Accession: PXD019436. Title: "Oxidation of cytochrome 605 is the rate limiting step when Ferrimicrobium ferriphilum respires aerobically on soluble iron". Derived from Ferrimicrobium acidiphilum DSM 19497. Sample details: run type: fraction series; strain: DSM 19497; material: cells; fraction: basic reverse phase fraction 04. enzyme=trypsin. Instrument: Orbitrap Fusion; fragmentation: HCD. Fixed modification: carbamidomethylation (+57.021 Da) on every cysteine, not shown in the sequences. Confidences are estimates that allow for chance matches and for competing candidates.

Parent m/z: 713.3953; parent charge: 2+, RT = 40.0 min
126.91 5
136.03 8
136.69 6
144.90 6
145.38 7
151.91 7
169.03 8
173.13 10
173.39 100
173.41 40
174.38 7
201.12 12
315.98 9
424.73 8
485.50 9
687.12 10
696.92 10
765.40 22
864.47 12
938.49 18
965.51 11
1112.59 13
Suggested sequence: TVLFTVAGM[Oxidation]VPFK 90%
PTMs: oxidation on M9 | Chemical formula: C68H108N14O17S | Precursor error: +1.6 ppm | Matched intensity: 24% | Bonds covered: 5 of 12 | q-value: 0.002 | From protein: Alanine--tRNA ligase (alaS, A0A0D8FXD1) | Residues: 33-45 | Protein's organism: Ferrimicrobium acidiphilum | Order not fixed by the main ion series: T1-V2, A7-K13
Peak annotations: 765.40 y7, 1112.59 y10, 864.47 y8, 201.12 b2, 965.51 y9, 173.13 a2